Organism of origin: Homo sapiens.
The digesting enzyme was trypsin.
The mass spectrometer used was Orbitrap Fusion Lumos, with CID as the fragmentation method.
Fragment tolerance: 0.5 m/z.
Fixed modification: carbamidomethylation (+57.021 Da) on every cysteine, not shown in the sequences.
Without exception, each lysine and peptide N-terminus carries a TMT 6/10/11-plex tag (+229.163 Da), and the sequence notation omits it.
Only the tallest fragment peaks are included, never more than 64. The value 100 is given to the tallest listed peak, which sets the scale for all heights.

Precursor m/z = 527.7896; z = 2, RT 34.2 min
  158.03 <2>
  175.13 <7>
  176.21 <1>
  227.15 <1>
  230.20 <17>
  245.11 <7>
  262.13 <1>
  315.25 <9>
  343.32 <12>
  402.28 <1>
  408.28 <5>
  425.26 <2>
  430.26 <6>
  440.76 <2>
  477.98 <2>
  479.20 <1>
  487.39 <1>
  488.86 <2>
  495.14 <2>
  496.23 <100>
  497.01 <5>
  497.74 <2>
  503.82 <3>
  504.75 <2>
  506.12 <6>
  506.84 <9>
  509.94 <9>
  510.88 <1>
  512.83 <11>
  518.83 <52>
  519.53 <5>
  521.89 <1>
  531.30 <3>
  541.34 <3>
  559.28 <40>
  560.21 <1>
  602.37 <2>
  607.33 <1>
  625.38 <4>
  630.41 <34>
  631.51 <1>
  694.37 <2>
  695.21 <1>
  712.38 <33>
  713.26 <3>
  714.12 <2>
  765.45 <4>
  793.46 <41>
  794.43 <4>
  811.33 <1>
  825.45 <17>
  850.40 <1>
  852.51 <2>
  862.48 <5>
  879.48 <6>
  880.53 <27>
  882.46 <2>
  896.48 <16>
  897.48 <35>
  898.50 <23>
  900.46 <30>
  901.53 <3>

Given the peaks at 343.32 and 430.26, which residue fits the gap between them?
Subtraction gives 86.94, which matches the residue mass of serine (S) (87.03).

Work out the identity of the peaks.
y1 +R (175.13), y2 +S (262.13), y3 +Y (425.26), y4 +A (496.23), y5 +E (625.38), y6 +S (712.38), b1 +L (343.32), b2 +S (430.26), b3 +E (559.28), b4 +A (630.41), b5 +Y (793.46), b6 +S (880.53), y1-NH3 (158.03), y2-NH3 (245.11), y3-NH3 (408.28), b3-H2O (541.34), b6-H2O (862.48), a1 (315.25), a3 (531.30), a5 (765.45), a6 (852.51), precursor-H2O++ (518.83), b3 13C (560.21), b4 13C (631.51), y6 13C (713.26), b5 13C (794.43)

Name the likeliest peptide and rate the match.
LSEAYSR 99%

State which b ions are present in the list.
b1, b2, b3, b4, b5 and b6.

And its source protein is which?
Breast cancer anti-estrogen resistance protein 3 (BCAR3, O75815), residues 208 to 214.

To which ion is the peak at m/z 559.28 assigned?
The peak at m/z 559.28 comes from b3, that is, the first 3 residues (LSE), charge 1+.